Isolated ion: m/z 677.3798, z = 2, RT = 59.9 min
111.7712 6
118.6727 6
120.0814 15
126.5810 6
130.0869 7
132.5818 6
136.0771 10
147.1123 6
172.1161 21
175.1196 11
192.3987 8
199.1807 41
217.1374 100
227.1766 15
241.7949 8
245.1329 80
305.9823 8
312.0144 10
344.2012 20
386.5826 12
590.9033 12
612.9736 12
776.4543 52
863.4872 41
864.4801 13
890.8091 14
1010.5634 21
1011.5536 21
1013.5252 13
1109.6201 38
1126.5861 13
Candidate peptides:
- MIVFSPLFIMR 0.99
Precursor mass error: +7.5 ppm | Backbone bonds with an ion: 5 of 10 | Protein: Intermembrane lipid transfer protein VPS13B (VPS13B, Q7Z7G8) | Residues: 2840-2850 | Organism: Homo sapiens | Residues whose order the peaks leave open: M1-I2, P6-M10
Interpreted peaks:
111.7712 6 n/a
118.6727 6 n/a
120.0814 15 F immonium
126.5810 6 n/a
130.0869 7 n/a
132.5818 6 n/a
136.0771 10 n/a
147.1123 6 n/a
172.1161 21 n/a
175.1196 11 y1
192.3987 8 n/a
199.1807 41 n/a
217.1374 100 a2
227.1766 15 n/a
241.7949 8 n/a
245.1329 80 b2
305.9823 8 n/a
312.0144 10 n/a
344.2012 20 b3
386.5826 12 n/a
590.9033 12 n/a
612.9736 12 n/a
776.4543 52 y6
863.4872 41 y7
864.4801 13 n/a
890.8091 14 n/a
1010.5634 21 y8
1011.5536 21 n/a
1013.5252 13 n/a
1109.6201 38 y9
1126.5861 13 n/a

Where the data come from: The sample was prepared from Homo sapiens. enzyme=trypsin. MS2 fragmentation method: HCD.